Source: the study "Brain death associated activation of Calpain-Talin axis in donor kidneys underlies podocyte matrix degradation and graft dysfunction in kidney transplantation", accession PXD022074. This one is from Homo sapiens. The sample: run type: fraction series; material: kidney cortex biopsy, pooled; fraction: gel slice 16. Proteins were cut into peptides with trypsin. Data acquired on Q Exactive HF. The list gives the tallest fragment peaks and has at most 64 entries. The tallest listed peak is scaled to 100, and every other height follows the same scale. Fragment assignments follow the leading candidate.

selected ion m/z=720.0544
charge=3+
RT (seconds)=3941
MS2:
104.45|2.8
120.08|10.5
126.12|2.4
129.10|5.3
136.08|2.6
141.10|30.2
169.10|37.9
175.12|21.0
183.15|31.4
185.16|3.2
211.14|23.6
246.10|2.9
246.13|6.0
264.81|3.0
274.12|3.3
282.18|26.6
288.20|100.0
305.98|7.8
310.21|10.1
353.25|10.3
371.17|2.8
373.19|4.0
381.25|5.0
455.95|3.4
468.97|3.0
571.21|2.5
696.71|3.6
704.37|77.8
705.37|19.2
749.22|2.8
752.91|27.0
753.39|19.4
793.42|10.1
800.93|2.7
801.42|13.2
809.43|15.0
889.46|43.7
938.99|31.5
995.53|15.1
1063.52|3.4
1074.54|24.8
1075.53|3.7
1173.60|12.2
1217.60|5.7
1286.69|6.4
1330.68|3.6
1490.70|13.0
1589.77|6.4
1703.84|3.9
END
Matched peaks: 288.20: y2, 704.37: y6, 889.46: y15^2+, 169.10: b2, 938.99: y16^2+, 183.15: int PL-CO, 141.10: a2, 752.91: y13^2+, 282.18: b3, 211.14: int PL, 175.12: y1, 995.53: y17^2+, 809.43: y14^2+, 120.08: F immonium, 353.25: a4, 310.21: int PLV, 381.25: b4, 373.19: int LVC(cam), 371.17: int C(cam)LP, 800.93: y14-NH3^2+
Shortlist:
#1 APLVC(cam)LPVFVSRDPGFDLR, 90%
Modifications: carbamidomethylation on C5 | Theoretical neutral mass: 2157.1405 Da | Mass error: +0.4 ppm | Matched intensity: 73% | Bond coverage: 8 of 18 | Taxon: Homo sapiens